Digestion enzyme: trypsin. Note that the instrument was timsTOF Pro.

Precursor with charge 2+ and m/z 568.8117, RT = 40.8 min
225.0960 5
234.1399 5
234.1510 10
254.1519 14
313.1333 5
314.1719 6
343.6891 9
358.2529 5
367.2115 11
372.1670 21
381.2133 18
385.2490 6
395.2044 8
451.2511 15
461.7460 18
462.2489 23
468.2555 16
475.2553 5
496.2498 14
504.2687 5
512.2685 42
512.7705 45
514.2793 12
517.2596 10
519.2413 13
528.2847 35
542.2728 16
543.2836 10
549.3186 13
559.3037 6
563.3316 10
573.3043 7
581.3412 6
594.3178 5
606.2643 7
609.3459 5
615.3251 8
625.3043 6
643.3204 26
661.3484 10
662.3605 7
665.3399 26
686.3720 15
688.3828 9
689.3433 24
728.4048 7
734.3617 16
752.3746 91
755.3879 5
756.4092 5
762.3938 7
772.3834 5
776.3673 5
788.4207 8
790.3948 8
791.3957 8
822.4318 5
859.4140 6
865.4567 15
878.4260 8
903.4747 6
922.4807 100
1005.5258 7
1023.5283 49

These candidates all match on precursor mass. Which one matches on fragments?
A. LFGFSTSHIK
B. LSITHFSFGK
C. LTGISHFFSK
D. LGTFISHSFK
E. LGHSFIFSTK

Answer: C
Matched fragment ions of the b and y series: 2 for A, 2 for B, 13 for C, 5 for D and 4 for E.

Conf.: confident
Peak assignments:
m/z 254.1519: b3-H2O
m/z 372.1670: int. SHF
m/z 381.2133: y3
m/z 385.2490: b4
m/z 395.2044: int. GISH
m/z 461.7460: y8^2
m/z 512.2685: y9^2
m/z 512.7705: y9^2+i
m/z 528.2847: y4
m/z 581.3412: a6
m/z 609.3459: b6
m/z 665.3399: y5
m/z 734.3617: y6-H2O
m/z 752.3746: y6
m/z 756.4092: b7
m/z 865.4567: y7
m/z 903.4747: b8
m/z 922.4807: y8
m/z 1005.5258: y9-H2O
m/z 1023.5283: y9